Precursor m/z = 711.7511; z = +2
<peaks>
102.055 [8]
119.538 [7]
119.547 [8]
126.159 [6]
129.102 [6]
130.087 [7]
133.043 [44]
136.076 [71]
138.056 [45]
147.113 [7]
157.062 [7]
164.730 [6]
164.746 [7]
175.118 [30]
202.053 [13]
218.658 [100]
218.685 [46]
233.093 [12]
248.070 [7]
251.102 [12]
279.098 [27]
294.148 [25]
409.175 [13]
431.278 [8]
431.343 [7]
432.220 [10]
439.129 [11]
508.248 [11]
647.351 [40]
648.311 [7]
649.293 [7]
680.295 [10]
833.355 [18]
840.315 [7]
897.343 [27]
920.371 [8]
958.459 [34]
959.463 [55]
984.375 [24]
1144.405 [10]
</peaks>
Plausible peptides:
#1 YDC[Carbamidomethyl]SGC[Carbamidomethyl]GDVDM[Oxidation]K | 0.99
Mods: carbamidomethylation on C3, carbamidomethylation on C6 and oxidation on M11
Chemical formula: C54H83N15O24S3
Calculated monoisotopic mass: 1421.4898 Da
Precursor mass error: -1.5 ppm
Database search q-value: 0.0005
From protein: Tripeptidyl-peptidase 2 (TppII, Q9V6K1)
Position in protein: 156-167
Stretches of unproven order: Y1-D2, G7-D8
Fragment ions: 136.076 immonium Y, 133.043 immonium C(cam), 279.098 b_2, 897.343 y_8, 294.148 y_2, 984.375 y_9, 409.175 y_3, 251.102 a_2, 439.129 b_3, 508.248 y_4, 680.295 y_6, 1144.405 y_10, 920.371 y_9-CH4SO, 840.315 y_7, 130.087 y_1-NH3, 147.113 y_1, 129.102 y_1-H2O

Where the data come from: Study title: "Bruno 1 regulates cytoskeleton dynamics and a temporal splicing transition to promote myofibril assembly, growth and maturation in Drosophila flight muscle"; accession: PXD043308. The sample analysed here came from Drosophila melanogaster. The sample: material: flight muscle. Protease used: trypsin. Which instrument and fragmentation? Q Exactive HF and HCD.